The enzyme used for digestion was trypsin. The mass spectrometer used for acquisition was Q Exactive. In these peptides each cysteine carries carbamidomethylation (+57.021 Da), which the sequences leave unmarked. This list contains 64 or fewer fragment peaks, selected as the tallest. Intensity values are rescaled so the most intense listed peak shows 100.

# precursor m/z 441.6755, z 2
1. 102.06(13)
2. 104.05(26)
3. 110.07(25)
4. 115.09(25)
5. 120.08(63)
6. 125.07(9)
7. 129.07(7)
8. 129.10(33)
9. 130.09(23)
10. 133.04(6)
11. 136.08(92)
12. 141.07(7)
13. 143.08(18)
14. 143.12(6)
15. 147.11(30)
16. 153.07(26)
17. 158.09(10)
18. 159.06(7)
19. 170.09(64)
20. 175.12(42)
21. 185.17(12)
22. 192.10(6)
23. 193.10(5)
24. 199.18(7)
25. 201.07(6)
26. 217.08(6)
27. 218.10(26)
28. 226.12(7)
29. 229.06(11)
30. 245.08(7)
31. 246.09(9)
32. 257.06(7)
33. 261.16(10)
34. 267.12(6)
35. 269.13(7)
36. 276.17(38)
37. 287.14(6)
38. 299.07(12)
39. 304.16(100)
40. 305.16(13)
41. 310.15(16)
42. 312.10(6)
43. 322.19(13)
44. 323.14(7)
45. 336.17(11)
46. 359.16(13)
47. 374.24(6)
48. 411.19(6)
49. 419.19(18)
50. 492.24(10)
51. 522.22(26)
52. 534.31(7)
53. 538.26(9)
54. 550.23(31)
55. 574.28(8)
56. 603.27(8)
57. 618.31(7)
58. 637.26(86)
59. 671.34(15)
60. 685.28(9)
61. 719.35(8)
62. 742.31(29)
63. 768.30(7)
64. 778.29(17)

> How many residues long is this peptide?
The peptide has 7 residues.

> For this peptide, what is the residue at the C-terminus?
Arginine [R].

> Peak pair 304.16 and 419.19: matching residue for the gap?
The residue mass of aspartate (D) is 115.03, which matches the gap of 115.03.

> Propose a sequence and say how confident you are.
#1 NMSMDER (confidence 0.99)

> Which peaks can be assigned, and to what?
102.06 E immonium, 104.05 M immonium, 158.09 y1-NH3, 175.12 y1, 218.10 a2, 229.06 b2-NH3, 246.09 b2, 287.14 y2-NH3, 304.16 y2, 419.19 y3, 550.23 y4, 637.26 y5, 768.30 y6

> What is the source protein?
3-isopropylmalate dehydratase large subunit (leuC, A0AAP7N5A1), residues 210 to 216.